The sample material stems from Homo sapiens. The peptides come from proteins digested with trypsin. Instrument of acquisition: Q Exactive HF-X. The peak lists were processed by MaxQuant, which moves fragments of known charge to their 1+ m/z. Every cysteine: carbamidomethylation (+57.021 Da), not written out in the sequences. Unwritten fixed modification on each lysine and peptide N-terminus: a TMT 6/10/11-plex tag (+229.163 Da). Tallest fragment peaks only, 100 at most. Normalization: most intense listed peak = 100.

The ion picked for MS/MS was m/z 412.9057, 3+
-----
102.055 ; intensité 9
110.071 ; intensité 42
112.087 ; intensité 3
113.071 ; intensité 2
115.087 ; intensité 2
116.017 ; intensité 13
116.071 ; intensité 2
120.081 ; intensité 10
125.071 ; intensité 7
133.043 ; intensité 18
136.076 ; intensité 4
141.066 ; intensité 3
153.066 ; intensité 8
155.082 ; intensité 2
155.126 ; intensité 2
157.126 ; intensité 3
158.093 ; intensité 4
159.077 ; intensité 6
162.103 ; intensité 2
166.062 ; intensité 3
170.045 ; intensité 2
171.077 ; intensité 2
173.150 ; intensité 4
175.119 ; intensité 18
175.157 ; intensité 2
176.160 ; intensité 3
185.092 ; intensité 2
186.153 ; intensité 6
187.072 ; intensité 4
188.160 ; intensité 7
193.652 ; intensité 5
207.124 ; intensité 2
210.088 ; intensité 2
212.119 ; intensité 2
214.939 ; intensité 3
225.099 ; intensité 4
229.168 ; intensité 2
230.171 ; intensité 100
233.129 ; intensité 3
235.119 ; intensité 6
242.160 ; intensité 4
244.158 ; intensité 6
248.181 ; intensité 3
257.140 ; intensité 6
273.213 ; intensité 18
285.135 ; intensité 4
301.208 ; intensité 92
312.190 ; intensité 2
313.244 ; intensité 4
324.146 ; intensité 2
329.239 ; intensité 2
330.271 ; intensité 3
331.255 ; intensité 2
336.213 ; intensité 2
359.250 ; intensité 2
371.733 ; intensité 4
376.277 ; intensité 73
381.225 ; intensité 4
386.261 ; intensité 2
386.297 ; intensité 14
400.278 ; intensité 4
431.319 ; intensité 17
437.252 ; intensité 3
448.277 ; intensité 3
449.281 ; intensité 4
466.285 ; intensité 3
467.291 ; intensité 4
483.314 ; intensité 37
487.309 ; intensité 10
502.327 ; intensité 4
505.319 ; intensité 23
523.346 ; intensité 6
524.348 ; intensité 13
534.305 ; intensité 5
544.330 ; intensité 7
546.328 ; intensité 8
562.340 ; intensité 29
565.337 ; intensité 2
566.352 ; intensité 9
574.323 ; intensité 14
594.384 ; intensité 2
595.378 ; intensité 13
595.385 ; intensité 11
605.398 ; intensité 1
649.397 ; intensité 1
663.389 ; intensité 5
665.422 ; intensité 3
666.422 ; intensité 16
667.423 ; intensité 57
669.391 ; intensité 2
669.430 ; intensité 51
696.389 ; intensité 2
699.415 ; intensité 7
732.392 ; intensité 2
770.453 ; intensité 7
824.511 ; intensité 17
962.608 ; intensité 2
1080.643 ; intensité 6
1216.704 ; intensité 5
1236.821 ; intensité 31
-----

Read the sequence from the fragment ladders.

The precursor appears at m/z 412.9057 with charge 3+; its neutral mass is 1235.695 Da.

We read the y series from the C-terminus, starting from water plus a proton (19.018):
y1 376.277: +357.259 = K(+229.16)
y2 505.319: +129.042 = E
y3 562.340: +57.021 = G
y4 663.389: +101.049 = T
How far from the last y ion to MH+? 573.31 = an unassigned stretch

With a proton (1.007) as the starting point, the b ladder from the N-terminus reads:
b1 301.208: +300.201 = A with the terminal +229.16
b3 574.323: +273.115 = possibly C(+57.02) + L/I, or S + W
b5 732.392: +158.069 = possibly A + S, or G + T
Last b ion to whole peptide (MH+, less water): 486.30 = possibly E + K(+229.16)

The steps fix A[273.115 Da]TGEK, where a mass stands for residues that they leave open.

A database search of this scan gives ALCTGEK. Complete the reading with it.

LC[Carbamidomethyl] accounts for the 273.115 gap (calc. 273.115).
Total: 1235.695 Da calculated, 1235.695 Da from the precursor.

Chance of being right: 85%
Lower-ranked matches: AICTGEK [10%]
Fragment assignments (best match): 376.277 = y1, 505.319 = y2, 562.340 = y3, 663.389 = y4, 301.208 = b1, 574.323 = b3, 732.392 = b5, 359.250 = y1-NH3, 487.309 = y2-H2O, 244.158 = y2-H2O++, 544.330 = y3-H2O, 273.213 = a1, 386.297 = a2, 546.328 = a3, 102.055 = Imm-E, 133.043 = Imm-C(cam), 230.171 = whole tag